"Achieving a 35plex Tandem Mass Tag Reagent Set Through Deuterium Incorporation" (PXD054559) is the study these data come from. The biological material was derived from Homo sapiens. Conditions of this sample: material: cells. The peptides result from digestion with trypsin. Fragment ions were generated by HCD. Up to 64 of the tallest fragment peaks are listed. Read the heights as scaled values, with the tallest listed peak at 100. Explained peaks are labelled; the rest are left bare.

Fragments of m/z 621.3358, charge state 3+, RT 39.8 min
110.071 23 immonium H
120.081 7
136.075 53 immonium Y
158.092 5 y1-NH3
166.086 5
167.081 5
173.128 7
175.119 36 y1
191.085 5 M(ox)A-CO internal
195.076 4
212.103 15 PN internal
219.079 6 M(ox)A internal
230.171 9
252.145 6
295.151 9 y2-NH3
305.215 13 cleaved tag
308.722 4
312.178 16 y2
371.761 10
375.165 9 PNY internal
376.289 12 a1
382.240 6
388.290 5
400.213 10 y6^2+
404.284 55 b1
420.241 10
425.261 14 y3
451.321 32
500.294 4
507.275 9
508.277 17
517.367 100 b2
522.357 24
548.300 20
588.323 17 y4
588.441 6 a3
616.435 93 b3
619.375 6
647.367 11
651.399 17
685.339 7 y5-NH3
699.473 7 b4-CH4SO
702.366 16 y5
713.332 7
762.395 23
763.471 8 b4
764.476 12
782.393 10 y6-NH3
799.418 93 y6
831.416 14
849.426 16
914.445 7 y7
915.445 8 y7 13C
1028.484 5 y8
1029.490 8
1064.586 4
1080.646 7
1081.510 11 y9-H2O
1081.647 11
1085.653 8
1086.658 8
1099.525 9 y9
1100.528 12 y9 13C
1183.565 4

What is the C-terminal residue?
That is arginine (R).

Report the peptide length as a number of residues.
13 residues in total.

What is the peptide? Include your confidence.
(tmtpro)-VLVM(ox)ANDPNYLHR
Confidence in the match: almost certain, 99%